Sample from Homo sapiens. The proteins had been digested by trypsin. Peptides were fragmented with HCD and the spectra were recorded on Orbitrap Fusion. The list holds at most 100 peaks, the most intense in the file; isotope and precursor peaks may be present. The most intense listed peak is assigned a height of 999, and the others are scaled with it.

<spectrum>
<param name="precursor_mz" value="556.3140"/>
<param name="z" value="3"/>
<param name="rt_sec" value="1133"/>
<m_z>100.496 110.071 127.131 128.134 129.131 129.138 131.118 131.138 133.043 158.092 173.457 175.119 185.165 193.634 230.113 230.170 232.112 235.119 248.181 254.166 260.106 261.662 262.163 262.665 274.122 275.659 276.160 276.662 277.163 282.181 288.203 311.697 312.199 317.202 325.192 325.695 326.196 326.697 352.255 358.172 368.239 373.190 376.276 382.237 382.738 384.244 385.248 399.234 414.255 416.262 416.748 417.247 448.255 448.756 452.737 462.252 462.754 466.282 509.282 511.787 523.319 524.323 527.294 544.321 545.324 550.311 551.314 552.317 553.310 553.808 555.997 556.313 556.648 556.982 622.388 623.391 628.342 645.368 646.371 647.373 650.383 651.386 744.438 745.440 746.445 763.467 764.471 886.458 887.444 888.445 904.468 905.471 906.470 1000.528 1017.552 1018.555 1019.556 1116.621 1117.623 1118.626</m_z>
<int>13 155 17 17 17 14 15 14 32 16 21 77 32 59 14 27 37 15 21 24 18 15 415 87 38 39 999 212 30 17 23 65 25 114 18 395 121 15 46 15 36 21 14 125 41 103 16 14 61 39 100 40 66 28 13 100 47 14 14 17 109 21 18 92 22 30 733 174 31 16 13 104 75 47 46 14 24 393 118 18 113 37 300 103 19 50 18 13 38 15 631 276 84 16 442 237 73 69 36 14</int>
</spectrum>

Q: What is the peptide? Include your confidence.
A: (+229.16)-SPHVLC(+57.02)VTQQLR (0.99)

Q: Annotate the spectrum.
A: 175.119 -> y1, 288.203 -> y2, 416.262 -> y3, 544.321 -> y4, 645.368 -> y5, 744.438 -> y6, 904.468 -> y7, 452.737 -> y7++, 1017.552 -> y8, 509.282 -> y8++, 1116.621 -> y9, 317.202 -> b1, 414.255 -> b2, 551.314 -> b3, 276.160 -> b3++, 650.383 -> b4, 325.695 -> b4++, 763.467 -> b5, 382.237 -> b5++, 462.252 -> b6++, 511.787 -> b7++, 158.092 -> y1-NH3, 399.234 -> y3-NH3, 527.294 -> y4-NH3, 628.342 -> y5-NH3, 886.458 -> y7-H2O, 887.444 -> y7-NH3, 1000.528 -> y8-NH3, 553.310 -> b8-H2O++, 523.319 -> a3, 622.388 -> a4, 550.311 -> p-H2O+++, 556.313 -> p+++, 230.113 -> int(TQ), 232.112 -> int(C(+57.02)V-CO), 235.119 -> int(PH), 260.106 -> int(C(+57.02)V), 274.122 -> int(LC(+57.02)), 358.172 -> int(TQQ), 373.190 -> int(VLC(+57.02)), 110.071 -> Imm-H, 133.043 -> Imm-C(cam), 230.170 -> whole tag, 127.131 -> reporter, 128.134 -> reporter, 129.131 -> reporter, 129.138 -> reporter, 131.138 -> reporter, 276.662 -> b3++ isotope, 277.163 -> b3++ 2nd isotope, 326.196 -> b4++ isotope, 326.697 -> b4++ 2nd isotope, 382.738 -> b5++ isotope, 462.754 -> b6++ isotope, 524.323 -> a3 isotope, 545.324 -> y4 isotope, 552.317 -> b3 isotope, 553.808 -> b8-H2O++ isotope, 556.648 -> p+++ isotope, 556.982 -> p+++ 2nd isotope, 623.391 -> a4 isotope, 646.371 -> y5 isotope, 647.373 -> y5 2nd isotope, 651.386 -> b4 isotope, 745.440 -> y6 isotope, 746.445 -> y6 2nd isotope, 764.471 -> b5 isotope, 888.445 -> y7-NH3 isotope, 905.471 -> y7 isotope, 906.470 -> y7 2nd isotope, 1018.555 -> y8 isotope, 1019.556 -> y8 2nd isotope, 1117.623 -> y9 isotope, 1118.626 -> y9 2nd isotope